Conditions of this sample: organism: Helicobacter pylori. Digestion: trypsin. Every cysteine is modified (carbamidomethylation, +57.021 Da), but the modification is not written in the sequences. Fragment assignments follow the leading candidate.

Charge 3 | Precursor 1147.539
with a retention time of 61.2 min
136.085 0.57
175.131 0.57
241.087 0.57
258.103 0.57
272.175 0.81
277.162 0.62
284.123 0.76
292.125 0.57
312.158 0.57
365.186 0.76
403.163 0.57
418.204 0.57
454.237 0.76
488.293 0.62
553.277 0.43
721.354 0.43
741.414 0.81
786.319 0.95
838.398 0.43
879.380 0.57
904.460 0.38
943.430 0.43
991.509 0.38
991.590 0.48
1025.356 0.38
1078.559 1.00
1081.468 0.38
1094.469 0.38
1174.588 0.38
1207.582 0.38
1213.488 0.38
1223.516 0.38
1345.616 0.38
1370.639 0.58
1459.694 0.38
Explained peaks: 272.175 = y2 +PR, 741.414 = y6, 904.460 = y7 +Y, 991.509 = y8 +S, 1078.559 = y9 +S, 1207.582 = y10 +E, 1370.639 = y11 +Y, 943.430 = b8, 292.125 = internal-AYG
Assignment: AQIGEWEEVVIAPEEAYGVYESSYLQEVPR (prob. 90%)
Chemical formula: C156H230N36O52 | Calculated mass: 3439.6460 Da | Intensity explained: 28% | Bond coverage: 8 of 29 | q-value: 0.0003 | Precursor neutral mass: 3439.595 Da